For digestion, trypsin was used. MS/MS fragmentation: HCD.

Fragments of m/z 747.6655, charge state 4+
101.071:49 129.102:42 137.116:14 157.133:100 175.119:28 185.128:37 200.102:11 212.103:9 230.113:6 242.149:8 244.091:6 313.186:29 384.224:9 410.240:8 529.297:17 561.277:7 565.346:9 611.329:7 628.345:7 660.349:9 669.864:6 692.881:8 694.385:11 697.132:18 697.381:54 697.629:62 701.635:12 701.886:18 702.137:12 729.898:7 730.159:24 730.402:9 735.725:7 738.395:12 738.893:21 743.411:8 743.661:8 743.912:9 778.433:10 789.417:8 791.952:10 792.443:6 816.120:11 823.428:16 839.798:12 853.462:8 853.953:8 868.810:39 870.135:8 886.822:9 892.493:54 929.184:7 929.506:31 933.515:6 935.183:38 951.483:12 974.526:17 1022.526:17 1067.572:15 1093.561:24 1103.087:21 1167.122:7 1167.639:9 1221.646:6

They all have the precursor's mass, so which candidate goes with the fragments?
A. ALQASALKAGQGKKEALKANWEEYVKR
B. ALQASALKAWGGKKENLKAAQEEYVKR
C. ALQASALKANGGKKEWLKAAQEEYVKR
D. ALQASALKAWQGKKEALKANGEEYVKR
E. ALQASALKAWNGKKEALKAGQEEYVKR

B; ALQASALKAWGGKKENLKAAQEEYVKR. b and y ions with a match: 17 for A, 25 for B, 22 for C, 18 for D and 19 for E.

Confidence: near certain
Ions assigned: 175.12 is y1 | 565.35 is y4 | 694.39 is y5 | 823.43 is y6 | 951.48 is y7 | 1022.53 is y8 | 1093.56 is y9 | 1221.65 is y10 | 611.33 is y10^2+ | 789.42 is y13^2+ | 853.46 is y14^2+ | 974.53 is y17^2+ | 1067.57 is y18^2+ | 1103.09 is y19^2+ | 735.73 is y19^3+ | 1167.12 is y20^2+ | 778.43 is y20^3+ | 816.12 is y21^3+ | 839.80 is y22^3+ | 868.81 is y23^3+ | 892.49 is y24^3+ | 935.18 is y25^3+ | 701.64 is y25^4+ | 185.13 is b2 | 313.19 is b3 | 384.22 is b4 | 157.13 is a2 | 743.41 is precursor-NH3^4+ | 200.10 is int(QA) | 212.10 is int(ASA-H2O) | 230.11 is int(ASA) | 242.15 is int(LQ) | 244.09 is int(EN) | 101.07 is Q immonium | 701.89 is y25^4+ 13C | 702.14 is y25^4+ 13C2 | 743.66 is precursor-NH3^4+ 13C | 743.91 is precursor-NH3^4+ 13C2